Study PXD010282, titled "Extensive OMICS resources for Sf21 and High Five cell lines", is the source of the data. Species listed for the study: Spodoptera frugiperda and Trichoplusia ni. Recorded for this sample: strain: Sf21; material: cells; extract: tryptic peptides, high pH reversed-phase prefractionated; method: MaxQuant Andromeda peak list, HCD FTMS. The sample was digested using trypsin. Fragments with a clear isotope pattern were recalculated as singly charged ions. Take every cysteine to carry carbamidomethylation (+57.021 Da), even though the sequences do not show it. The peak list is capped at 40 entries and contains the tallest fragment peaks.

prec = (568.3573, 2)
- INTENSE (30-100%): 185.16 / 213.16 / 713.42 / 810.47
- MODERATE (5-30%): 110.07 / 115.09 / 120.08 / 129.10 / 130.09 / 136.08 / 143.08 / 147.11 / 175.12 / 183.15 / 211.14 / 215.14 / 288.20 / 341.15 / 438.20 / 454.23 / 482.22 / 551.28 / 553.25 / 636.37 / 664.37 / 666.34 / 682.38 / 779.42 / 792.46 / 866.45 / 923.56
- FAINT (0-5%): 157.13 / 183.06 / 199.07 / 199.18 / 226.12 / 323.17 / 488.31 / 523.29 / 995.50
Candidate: VILPPQDLIK
Estimated confidence: secure, 99%
Explained intensity: 72%
Annotation:
147.11  y1
488.31  y4
713.42  y6
810.47  y7
923.56  y8
213.16  b2
129.10  y1-18
130.09  y1-17
792.46  y7-18
185.16  a2
183.15  internal LP-28
211.14  internal LP
226.12  internal PQ
323.17  internal PPQ
341.15  internal PQD
438.20  internal PPQD
454.23  internal PQDL
551.28  internal PPQDL
664.37  internal PPQDLI